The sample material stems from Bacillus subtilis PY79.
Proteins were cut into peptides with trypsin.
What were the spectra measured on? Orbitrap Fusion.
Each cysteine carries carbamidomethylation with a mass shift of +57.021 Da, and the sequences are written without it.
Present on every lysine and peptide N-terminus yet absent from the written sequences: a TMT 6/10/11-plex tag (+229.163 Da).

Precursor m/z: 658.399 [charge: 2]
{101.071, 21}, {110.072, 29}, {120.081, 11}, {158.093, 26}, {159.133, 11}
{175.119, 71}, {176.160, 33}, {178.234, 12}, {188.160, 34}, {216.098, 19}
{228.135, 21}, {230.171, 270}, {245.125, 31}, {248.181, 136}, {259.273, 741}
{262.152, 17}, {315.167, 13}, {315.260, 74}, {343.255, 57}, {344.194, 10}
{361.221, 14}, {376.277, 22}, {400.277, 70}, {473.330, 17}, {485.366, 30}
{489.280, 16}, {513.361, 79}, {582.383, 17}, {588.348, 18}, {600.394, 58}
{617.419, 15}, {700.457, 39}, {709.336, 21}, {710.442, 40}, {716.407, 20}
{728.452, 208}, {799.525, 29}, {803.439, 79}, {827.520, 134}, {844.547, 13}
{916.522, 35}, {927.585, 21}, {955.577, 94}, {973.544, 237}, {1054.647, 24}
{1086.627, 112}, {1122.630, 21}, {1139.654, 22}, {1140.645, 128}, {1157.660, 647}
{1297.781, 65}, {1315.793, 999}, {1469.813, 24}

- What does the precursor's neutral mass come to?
  It is 1314.783 Da, since (m/z − 1.00728) × 2 gives that value.

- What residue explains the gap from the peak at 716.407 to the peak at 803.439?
  Spacing 87.032 -> serine (S), residue mass 87.032.

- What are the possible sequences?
  LGISQVQVSR
Probability: 0.99
Competing matches: -

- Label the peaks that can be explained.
  precursor (1315.79), tag ion (230.17), y9 (973.54), b5 (728.45), b6 (827.52), b7 (955.58), y7 (803.44), b3 (513.36), a1 (315.26), y1 (175.12), b2 (400.28), b4 (600.39), b1 (343.26), b5-H2O (710.44), a5 (700.46), y8 (916.52), y2-NH3 (245.13), a3 (485.37), a6 (799.53), y1-NH3 (158.09), b8 (1054.65), imm. Q (101.07), a7 (927.59), y6 (716.41), y5 (588.35), y2 (262.15), b4-H2O (582.38), y4 (489.28), y3 (361.22), internal SQV (315.17), y3-NH3 (344.19)

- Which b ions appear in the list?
  b1, b2, b3, b4, b5, b6, b7 and b8.

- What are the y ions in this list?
  y1, y2, y3, y4, y5, y6, y7, y8 and y9.

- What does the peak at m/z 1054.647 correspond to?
  Assignment for m/z 1054.647: b8, i.e. the first 8 residues (LGISQVQV), charge 1+.